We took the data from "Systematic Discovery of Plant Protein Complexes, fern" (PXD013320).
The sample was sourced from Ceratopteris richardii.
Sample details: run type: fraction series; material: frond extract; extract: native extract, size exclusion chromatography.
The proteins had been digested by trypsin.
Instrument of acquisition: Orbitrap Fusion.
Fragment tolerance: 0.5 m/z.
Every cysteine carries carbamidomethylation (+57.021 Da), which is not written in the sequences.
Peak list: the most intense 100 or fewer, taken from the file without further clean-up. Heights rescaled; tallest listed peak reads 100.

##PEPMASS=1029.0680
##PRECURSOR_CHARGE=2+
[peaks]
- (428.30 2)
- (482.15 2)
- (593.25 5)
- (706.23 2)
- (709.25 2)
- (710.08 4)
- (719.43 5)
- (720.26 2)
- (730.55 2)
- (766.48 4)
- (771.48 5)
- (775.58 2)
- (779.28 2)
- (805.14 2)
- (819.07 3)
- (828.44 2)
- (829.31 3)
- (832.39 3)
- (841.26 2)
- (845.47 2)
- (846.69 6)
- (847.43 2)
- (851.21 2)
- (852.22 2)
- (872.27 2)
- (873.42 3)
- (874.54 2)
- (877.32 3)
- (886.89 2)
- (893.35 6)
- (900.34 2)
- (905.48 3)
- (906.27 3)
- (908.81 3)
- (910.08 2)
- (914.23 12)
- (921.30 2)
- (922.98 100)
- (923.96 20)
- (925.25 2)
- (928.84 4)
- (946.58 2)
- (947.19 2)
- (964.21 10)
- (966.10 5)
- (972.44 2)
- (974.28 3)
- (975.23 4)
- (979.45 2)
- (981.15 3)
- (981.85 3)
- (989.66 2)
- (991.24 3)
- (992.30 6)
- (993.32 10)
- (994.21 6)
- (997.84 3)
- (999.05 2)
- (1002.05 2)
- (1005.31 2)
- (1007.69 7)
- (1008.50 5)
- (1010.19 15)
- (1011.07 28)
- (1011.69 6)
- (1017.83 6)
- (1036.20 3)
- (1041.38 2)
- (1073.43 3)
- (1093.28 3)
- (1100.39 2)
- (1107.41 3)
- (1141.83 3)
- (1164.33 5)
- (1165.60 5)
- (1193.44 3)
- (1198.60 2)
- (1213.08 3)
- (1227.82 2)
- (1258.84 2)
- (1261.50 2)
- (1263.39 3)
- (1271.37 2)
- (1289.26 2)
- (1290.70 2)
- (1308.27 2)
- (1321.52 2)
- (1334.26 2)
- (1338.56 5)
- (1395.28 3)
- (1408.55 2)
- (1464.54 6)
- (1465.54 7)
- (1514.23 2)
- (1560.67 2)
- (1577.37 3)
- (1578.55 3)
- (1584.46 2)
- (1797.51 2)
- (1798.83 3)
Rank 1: VLPGILGGSADLASSNMTLLK
How sure: 0.50
Also possible: VLPGLLGGSADLASSNMTLLK, probability 0.50
The I/L forms fit the peaks equally well.
Fragment matches, taking the likeliest candidate: 593.25: b6, 847.43: b10-H2O, 893.35: y8, 914.23: y19-H2O^2+ or y19-NH3^2+, 922.98: y19^2+, 964.21: y9, 979.45: y20^2+, 1338.56: b15, 1464.54: y15